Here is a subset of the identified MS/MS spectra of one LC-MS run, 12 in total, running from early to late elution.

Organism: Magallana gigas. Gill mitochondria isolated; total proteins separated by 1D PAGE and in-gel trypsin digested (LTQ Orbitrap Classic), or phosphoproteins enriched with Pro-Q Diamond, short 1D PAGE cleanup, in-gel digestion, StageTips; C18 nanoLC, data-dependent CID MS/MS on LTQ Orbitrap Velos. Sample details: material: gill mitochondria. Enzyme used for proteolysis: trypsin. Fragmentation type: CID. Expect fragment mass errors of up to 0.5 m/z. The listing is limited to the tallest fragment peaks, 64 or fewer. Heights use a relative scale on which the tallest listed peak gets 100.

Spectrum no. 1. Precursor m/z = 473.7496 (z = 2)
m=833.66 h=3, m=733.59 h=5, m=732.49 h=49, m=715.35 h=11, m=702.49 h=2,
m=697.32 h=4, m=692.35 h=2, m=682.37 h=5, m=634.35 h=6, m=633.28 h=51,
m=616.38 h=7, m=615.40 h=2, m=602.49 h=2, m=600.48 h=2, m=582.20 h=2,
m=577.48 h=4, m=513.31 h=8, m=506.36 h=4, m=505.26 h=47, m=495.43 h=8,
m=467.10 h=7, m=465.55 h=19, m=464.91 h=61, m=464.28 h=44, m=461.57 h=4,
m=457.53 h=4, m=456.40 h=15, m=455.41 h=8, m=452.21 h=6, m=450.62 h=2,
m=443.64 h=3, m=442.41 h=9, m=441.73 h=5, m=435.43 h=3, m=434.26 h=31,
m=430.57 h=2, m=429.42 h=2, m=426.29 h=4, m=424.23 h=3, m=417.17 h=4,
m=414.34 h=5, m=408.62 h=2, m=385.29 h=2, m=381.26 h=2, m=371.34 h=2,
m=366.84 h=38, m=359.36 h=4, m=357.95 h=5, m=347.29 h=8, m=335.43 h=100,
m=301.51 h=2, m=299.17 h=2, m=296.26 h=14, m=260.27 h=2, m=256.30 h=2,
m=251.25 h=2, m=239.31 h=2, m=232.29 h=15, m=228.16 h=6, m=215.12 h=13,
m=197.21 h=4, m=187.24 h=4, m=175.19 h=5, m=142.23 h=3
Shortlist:
* LTVQASDGR	0.99
Fragment assignments: 464.91 = p-H2O^2; 633.28 = y(6); 732.49 = y(7); 505.26 = y(5); 366.84 = y(7)^2; 434.26 = y(4); 232.29 = y(2); 296.26 = b(3)-H2O; 215.12 = b(2); 715.35 = b(7); 442.41 = b(4); 347.29 = y(3); 513.31 = b(5); 495.43 = b(5)-H2O; 616.38 = y(6)-NH3; 634.35 = y(6) isotope; 733.59 = y(7) isotope; 175.19 = y(1); 197.21 = b(2)-H2O; 187.24 = a(2); 506.36 = y(5) isotope; 697.32 = b(7)-H2O; 435.43 = y(4) isotope; 424.23 = b(4)-H2O; 615.40 = y(6)-H2O; 600.48 = b(6)

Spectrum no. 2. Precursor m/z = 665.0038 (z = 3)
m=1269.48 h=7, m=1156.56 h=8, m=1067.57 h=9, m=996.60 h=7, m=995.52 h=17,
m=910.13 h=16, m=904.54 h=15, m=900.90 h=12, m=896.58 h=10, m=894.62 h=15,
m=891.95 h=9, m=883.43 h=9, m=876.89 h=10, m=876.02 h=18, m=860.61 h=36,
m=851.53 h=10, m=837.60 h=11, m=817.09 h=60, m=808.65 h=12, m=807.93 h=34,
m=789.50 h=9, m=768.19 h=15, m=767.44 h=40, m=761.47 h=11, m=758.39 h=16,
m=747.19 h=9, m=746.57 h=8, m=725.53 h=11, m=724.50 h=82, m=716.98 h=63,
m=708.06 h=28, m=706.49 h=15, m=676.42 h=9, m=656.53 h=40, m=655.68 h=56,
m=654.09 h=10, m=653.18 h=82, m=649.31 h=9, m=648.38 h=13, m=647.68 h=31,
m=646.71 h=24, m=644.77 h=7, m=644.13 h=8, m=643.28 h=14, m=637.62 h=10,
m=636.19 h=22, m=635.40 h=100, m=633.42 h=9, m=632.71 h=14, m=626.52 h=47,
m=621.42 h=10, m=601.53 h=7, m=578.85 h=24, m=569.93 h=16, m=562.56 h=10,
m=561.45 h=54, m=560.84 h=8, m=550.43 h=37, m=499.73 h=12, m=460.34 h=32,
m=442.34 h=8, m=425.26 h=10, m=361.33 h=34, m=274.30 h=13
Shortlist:
* RPLTDDNADTGLYTVSVR	0.99
Fragment assignments: 635.40 = b(12)^2; 724.50 = y(6); 716.98 = b(13)^2; 817.09 = b(15)^2; 561.45 = y(5); 626.52 = b(12)-H2O^2; 767.44 = b(14)^2; 550.43 = b(10)^2; 860.61 = b(16)^2; 361.33 = y(3); 807.93 = b(15)-H2O^2; 460.34 = y(4); 708.06 = b(13)-H2O^2; 578.85 = b(11)^2; 995.52 = y(9); 910.13 = b(17)^2 or y(17)-H2O^2; 569.93 = b(11)-H2O^2; 894.62 = y(8); 274.30 = y(2); 648.38 = y(12)^2; 499.73 = b(9)^2; 725.53 = y(6) isotope; 837.60 = y(7); 562.56 = y(5) isotope; 851.53 = b(16)-H2O^2; 883.43 = b(8); 1156.56 = b(11); 996.60 = y(9) isotope

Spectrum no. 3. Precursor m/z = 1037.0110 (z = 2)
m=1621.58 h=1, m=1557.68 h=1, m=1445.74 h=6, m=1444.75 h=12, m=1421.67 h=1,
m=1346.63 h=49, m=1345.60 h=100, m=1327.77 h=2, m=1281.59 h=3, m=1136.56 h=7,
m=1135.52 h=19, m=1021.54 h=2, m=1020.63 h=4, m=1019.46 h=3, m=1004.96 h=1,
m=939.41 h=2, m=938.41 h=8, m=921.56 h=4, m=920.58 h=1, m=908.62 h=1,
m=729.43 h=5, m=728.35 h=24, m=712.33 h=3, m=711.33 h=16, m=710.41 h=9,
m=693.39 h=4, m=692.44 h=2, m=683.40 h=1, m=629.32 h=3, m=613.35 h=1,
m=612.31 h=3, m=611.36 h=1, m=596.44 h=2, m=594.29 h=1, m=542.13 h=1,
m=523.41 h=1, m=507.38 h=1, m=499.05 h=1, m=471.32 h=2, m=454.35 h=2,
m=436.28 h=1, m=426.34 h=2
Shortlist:
* AADSGNLVPLPGETVEASAM(+15.99)K	0.90
Fragment assignments: 1345.60 = y(13); 1346.63 = y(13) isotope; 728.35 = b(8); 1135.52 = y(11); 711.33 = b(8)-NH3; 1444.75 = y(14); 710.41 = b(8)-H2O; 938.41 = b(10); 1136.56 = y(11) isotope; 1445.74 = y(14) isotope; 729.43 = b(8) isotope; 921.56 = b(10)-NH3; 1020.63 = y(10)-H2O; 612.31 = b(7)-NH3; 712.33 = b(8)-NH3 isotope; 629.32 = b(7); 939.41 = b(10) isotope; 613.35 = b(7)-NH3 isotope; 1421.67 = b(15)

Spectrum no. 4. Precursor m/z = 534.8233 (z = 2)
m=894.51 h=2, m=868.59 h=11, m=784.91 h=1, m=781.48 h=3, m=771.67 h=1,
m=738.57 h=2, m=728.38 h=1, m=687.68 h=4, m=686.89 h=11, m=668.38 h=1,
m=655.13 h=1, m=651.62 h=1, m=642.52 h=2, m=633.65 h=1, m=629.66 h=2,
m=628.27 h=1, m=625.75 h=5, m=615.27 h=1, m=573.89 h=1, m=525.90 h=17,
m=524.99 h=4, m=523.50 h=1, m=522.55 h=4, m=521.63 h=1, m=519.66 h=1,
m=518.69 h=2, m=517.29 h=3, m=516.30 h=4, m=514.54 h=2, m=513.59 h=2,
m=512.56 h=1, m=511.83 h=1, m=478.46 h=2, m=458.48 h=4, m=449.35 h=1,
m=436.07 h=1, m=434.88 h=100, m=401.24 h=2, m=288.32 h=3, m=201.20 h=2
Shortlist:
* LSPEQILIR	0.99
Fragment assignments: 434.88 = y(7)^2; 525.90 = p-H2O^2; 868.59 = y(7); 781.48 = b(7); 288.32 = y(2); 894.51 = b(8); 478.46 = y(8)^2

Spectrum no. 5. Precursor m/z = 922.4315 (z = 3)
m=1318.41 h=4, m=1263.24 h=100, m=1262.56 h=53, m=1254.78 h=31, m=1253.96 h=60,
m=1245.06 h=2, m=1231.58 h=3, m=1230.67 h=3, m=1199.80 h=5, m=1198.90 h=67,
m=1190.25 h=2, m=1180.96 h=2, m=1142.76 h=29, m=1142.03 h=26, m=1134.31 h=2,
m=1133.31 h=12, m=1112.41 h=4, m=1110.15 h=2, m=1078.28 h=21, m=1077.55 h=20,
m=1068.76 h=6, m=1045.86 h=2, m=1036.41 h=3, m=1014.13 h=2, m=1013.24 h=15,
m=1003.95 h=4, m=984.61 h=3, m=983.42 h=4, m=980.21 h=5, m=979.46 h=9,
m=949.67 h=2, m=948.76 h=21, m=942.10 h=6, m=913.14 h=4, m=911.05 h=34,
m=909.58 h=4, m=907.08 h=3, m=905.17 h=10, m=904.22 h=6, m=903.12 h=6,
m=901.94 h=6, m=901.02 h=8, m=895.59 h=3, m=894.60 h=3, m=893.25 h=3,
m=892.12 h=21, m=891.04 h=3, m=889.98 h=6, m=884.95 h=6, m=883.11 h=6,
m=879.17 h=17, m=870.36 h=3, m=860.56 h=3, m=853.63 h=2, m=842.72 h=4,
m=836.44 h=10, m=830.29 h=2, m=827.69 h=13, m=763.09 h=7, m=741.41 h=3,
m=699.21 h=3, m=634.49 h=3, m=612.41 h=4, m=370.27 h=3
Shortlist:
* IQQLEEELEEEQSNSEM(+15.99)LTDKAR	0.99
Fragment assignments: 1198.90 = y(20)^2; 1262.56 = y(21)^2; 1142.03 = y(19)^2; 892.12 = y(15)^2; 948.76 = y(16)^2; 1077.55 = y(18)^2; 1013.24 = y(17)^2; 827.69 = y(14)^2; 1133.31 = y(19)-H2O^2 or y(19)-NH3^2; 836.44 = y(21)-H2O^3 or y(21)-NH3^3; 979.46 = y(8); 763.09 = y(13)^2; 983.42 = b(8); 612.41 = b(5); 1112.41 = b(9); 741.41 = b(6); 870.36 = b(7); 984.61 = b(8) isotope; 370.27 = b(3); 634.49 = y(11)^2

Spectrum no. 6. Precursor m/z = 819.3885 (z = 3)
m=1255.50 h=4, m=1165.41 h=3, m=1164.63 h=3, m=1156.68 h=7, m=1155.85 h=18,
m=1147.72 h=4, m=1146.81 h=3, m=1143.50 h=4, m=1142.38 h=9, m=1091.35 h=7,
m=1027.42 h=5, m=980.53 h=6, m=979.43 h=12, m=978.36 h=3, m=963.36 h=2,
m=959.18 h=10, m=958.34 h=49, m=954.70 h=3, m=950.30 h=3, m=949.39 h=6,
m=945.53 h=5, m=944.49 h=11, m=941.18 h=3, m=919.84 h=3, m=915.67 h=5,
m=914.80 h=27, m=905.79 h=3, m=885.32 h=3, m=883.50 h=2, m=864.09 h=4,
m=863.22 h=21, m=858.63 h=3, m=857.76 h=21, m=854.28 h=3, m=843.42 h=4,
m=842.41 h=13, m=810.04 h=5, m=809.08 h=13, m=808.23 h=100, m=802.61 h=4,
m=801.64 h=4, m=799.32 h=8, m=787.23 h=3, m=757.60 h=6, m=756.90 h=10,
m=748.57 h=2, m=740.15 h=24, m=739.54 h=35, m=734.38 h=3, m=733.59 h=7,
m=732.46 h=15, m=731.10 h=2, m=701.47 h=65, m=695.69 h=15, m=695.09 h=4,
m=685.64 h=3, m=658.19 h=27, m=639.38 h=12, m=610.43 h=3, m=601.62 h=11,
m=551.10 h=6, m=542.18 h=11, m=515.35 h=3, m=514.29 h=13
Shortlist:
* (-17.03)-QEDWSNVHYLTRPDLSQQEK	0.99
Fragment assignments: 808.23 = y(13)^2; 701.47 = y(17)^3; 958.34 = y(16)^2; 739.54 = y(12)^2; 658.19 = y(11)^2; 914.80 = y(15)^2; 857.76 = y(14)^2; 863.22 = b(14)^2; 1155.85 = b(19)^2; 732.46 = y(6); 514.29 = y(4)-H2O; 842.41 = b(7); 639.38 = y(16)^3; 979.43 = b(8); 542.18 = b(4); 944.49 = y(8); 601.62 = y(10)^2; 756.90 = b(12)^2; 1142.38 = b(9); 733.59 = y(6) isotope; 980.53 = b(8) isotope; 945.53 = y(8) isotope; 843.42 = b(7) isotope; 1255.50 = b(10); 1143.50 = b(9) isotope

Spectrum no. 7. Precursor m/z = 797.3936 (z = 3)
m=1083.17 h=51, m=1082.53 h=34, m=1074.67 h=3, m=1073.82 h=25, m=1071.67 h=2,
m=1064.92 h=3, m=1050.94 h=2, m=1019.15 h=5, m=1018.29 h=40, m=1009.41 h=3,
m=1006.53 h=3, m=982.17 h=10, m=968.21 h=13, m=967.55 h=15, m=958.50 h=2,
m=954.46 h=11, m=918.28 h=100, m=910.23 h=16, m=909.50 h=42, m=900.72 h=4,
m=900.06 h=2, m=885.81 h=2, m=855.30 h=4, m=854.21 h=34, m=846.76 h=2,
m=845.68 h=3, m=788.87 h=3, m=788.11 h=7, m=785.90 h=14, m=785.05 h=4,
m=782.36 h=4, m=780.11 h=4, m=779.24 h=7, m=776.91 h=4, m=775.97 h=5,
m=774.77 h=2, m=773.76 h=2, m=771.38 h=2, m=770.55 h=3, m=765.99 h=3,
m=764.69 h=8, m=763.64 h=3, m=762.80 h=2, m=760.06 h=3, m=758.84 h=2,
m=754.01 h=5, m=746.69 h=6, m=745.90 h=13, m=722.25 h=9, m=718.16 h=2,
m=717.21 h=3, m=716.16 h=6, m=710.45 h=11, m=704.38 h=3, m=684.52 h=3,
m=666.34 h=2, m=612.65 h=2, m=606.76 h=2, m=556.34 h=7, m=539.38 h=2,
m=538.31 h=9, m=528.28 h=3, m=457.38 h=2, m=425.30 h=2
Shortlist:
* LLETVQDTGNYLQNGLHEM(+15.99)AK	0.90
Fragment assignments: 918.28 = y(16)^2; 1018.29 = y(18)^2; 854.21 = y(15)^2; 1082.53 = y(19)^2; 1073.82 = y(19)-H2O^2 or y(19)-NH3^2; 967.55 = y(17)^2; 745.90 = y(13)^2; 722.25 = y(19)^3; 538.31 = b(5)-H2O; 556.34 = b(5); 684.52 = b(6); 457.38 = b(4); 539.38 = b(5)-H2O isotope; 1071.67 = b(10)

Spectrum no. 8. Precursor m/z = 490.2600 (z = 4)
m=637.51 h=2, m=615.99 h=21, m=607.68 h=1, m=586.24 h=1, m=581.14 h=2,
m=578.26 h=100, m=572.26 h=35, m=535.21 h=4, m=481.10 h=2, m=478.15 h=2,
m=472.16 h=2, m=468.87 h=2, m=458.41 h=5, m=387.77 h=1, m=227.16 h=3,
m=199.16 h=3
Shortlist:
* LLEDDVIEKEGEKWVR	0.90
Fragment assignments: 578.26 = y(14)^3; 615.99 = y(15)^3; 458.41 = y(11)^3; 535.21 = y(13)^3; 227.16 = b(2); 199.16 = a(2); 581.14 = y(9)^2

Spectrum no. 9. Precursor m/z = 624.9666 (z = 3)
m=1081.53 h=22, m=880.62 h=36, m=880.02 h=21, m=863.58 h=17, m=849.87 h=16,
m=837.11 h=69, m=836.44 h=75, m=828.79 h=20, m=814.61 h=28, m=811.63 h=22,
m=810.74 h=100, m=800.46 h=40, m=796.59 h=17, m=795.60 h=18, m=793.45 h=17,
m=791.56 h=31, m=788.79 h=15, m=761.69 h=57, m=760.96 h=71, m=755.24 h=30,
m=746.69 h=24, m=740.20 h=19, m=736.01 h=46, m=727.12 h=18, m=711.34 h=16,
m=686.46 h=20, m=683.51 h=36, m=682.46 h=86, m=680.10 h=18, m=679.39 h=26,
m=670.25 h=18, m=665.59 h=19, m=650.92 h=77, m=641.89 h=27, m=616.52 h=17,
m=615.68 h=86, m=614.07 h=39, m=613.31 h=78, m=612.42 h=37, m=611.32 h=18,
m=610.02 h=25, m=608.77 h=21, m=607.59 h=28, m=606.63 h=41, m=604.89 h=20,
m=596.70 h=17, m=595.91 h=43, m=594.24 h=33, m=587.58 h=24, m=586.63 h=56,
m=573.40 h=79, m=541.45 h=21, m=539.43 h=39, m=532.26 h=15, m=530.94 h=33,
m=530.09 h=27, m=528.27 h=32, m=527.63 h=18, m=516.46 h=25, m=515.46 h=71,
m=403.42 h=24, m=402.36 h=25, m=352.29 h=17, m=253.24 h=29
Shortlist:
* NIM(+15.99)DTAM(+15.99)TYNLGLDLR	0.90
Fragment assignments: 573.40 = y(5); 650.92 = b(11)^2; 736.01 = b(13)^2; 606.63 = y(10)^2; 800.46 = y(7); 594.24 = b(10)^2; 528.27 = b(9)-H2O^2; 641.89 = y(11)^2 or b(11)-H2O^2; 679.39 = b(12)^2; 880.02 = y(15)^2; 686.46 = y(6); 670.25 = b(12)-H2O^2; 793.45 = b(14)^2; 849.87 = b(15)^2

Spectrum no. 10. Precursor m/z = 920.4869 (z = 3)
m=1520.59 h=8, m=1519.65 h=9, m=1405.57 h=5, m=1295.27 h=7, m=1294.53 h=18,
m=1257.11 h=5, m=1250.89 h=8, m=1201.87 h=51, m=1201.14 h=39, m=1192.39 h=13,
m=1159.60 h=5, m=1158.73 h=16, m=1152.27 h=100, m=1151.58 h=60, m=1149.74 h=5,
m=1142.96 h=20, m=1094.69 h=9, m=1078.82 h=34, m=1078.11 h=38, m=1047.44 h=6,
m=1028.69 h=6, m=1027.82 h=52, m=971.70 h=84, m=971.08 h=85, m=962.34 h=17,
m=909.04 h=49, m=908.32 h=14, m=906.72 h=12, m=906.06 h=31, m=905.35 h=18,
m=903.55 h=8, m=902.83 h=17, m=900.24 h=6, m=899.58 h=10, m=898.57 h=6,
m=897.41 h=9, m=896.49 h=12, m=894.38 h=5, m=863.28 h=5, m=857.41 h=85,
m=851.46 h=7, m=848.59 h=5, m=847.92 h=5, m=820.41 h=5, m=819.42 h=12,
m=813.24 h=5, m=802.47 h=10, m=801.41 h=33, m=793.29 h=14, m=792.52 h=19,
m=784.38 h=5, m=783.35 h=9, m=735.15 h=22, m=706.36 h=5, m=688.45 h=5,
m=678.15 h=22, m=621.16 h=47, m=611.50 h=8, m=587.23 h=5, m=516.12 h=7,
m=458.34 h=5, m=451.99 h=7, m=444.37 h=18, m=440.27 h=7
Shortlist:
* ATSVVFTLLDEDNNPIQTQTKPVTK	0.99
Fragment assignments: 857.41 = y(15)^2; 971.08 = y(17)^2; 1151.58 = y(20)^2; 1027.82 = y(18)^2; 621.16 = y(11)^2; 1201.14 = y(21)^2; 1078.11 = y(19)^2; 801.41 = y(7); 735.15 = y(13)^2; 678.15 = y(12)^2; 792.52 = y(14)^2; 444.37 = y(4); 1294.53 = y(23)^2; 902.83 = y(8); 962.34 = y(17)-H2O^2; 1158.73 = b(21)^2 or b(11)-H2O; 1192.39 = y(21)-H2O^2; 819.42 = b(8); 802.47 = y(7) isotope; 1094.69 = b(20)^2; 1519.65 = b(14); 1520.59 = b(14) isotope; 1250.89 = y(22)^2; 516.12 = y(9)^2; 440.27 = b(5)-H2O; 451.99 = y(8)^2; 1047.44 = b(10); 863.28 = y(23)^3; 458.34 = b(5); 706.36 = b(7); 820.41 = b(8) isotope; 688.45 = b(7)-H2O; 1149.74 = b(21)-H2O^2; 1257.11 = b(23)^2; 1405.57 = b(13)

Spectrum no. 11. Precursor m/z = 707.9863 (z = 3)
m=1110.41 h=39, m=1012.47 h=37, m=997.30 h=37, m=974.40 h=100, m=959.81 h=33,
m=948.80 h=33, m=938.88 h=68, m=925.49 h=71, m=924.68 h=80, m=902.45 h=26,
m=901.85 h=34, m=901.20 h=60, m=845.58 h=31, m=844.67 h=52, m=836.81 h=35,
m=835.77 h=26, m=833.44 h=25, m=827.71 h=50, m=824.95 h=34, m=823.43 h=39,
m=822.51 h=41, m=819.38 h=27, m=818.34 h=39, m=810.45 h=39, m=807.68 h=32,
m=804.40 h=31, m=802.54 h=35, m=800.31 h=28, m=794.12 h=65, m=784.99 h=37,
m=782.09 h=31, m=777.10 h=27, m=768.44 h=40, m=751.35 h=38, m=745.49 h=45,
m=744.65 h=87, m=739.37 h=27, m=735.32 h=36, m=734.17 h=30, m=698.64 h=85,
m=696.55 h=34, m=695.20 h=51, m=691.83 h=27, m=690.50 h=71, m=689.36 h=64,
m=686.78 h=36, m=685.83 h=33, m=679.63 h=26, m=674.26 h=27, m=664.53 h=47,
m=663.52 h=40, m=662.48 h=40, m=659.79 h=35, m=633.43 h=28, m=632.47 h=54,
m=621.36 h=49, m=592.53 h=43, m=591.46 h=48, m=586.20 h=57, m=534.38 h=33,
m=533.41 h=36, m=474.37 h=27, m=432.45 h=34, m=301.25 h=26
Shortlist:
* ATGQVYDDFIDEFM(+15.99)EAVR	0.90
Fragment assignments: 974.40 = b(17)^2; 621.36 = y(5); 768.44 = y(6); 1110.41 = b(10); 751.35 = b(13)^2; 1012.47 = y(8); 735.32 = b(7); 824.95 = b(14)^2; 474.37 = y(4); 833.44 = y(13)^2 or b(8)-NH3

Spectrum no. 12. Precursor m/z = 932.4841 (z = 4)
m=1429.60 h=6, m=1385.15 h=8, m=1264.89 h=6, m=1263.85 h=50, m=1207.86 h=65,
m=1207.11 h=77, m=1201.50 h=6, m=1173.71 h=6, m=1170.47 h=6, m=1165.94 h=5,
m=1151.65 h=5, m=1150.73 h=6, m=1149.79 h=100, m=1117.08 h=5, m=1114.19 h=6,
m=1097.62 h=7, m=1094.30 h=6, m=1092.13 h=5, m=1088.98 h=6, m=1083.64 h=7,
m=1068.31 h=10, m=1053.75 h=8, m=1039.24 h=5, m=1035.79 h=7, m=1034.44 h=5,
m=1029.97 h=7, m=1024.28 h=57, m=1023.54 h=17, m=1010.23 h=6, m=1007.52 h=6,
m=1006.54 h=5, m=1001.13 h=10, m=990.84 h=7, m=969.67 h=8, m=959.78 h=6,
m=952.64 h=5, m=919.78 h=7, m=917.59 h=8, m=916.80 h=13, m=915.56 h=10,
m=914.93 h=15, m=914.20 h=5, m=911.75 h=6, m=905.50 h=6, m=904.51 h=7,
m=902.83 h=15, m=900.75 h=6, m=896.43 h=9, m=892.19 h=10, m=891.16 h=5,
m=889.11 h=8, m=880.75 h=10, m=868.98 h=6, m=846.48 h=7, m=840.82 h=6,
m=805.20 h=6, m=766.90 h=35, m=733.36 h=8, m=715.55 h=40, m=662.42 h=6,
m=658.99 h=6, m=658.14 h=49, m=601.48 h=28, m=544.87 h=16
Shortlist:
* LHGDPAAALLELLDPEQNANFLDHFLDVPIDVSK	0.90
Fragment assignments: 1149.79 = y(20)^2; 1207.11 = y(21)^2; 1024.28 = b(28)^3; 1263.85 = y(22)^2; 658.14 = y(6) or b(13)^2; 715.55 = b(14)^2; 766.90 = y(20)^3; 601.48 = b(12)^2; 544.87 = b(11)^2; 914.93 = b(25)^3; 880.75 = y(23)^3; 915.56 = y(16)^2; 733.36 = b(8); 846.48 = b(9); 662.42 = b(7)